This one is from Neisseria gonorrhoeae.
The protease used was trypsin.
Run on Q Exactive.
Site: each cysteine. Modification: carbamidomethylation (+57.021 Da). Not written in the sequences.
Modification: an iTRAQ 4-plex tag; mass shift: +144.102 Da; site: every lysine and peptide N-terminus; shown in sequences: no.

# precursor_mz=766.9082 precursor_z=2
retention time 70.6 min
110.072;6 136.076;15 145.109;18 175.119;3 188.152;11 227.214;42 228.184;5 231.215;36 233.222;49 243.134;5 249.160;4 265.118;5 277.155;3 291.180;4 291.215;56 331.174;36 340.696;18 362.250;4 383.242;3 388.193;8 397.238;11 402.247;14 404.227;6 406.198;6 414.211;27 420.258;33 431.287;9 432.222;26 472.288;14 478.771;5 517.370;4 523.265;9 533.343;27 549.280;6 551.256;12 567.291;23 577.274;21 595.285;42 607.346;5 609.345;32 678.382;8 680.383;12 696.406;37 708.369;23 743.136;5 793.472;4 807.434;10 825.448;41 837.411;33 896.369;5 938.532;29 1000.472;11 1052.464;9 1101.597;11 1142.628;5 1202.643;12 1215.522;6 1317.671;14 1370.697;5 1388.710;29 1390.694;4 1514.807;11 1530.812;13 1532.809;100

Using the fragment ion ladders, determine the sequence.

The precursor ion at m/z 766.9082 carries charge 2+, so its neutral mass is 1531.802 Da.

Take water plus a proton (19.018) as the start and read the y series from the C-terminus:
y1 291.215: +272.197 = K(+144.10)
y2 420.258: +129.043 = E
y3 533.343: +113.085 = L/I
y4 696.406: +163.063 = Y
y5 825.448: +129.042 = E
y6 938.532: +113.084 = L/I
y7 1101.597: +163.065 = Y
y8 1202.643: +101.046 = T
y9 1317.671: +115.028 = D
Gap between the last y ion and the whole peptide (MH+): 215.14 = A with the terminal +144.10

b series (read from the N-terminus; start 1.007, a proton):
b(n) 331.174: +330.167 = a gap that could be W, or A + D, or E + G, after taking off the terminal +144.10
b(n) 432.222: +101.048 = T
b(n) 595.285: +163.063 = Y
b(n) 708.369: +113.084 = L/I
b(n) 837.411: +129.042 = E
b(n) 1000.472: +163.061 = Y
Remainder from the last b ion to MH+ minus water: 514.33 = an unresolved gap

The spectrum matches ADTYIEYLEK, whose calculated mass is 1531.801 Da. The ladders do not distinguish L from I.

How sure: 0.99
Identified fragments:
y1: 291.215
y2: 420.258
y3: 533.343
y4: 696.406
y5: 825.448
y6: 938.532
y7: 1101.597
y8: 1202.643
y9: 1317.671
b2: 331.174
b3: 432.222
b4: 595.285
b5: 708.369
b6: 837.411
b7: 1000.472
y2-H2O: 402.247
y5-H2O: 807.434
b3-H2O: 414.211
b4-H2O: 577.274
a1: 188.152
a3: 404.227
a4: 567.291
p: 1532.809
int IE: 243.134
int YI-CO: 249.160
int TY: 265.118
int YI: 277.155
int YIE: 406.198
imm Y: 136.076
whole tag: 145.109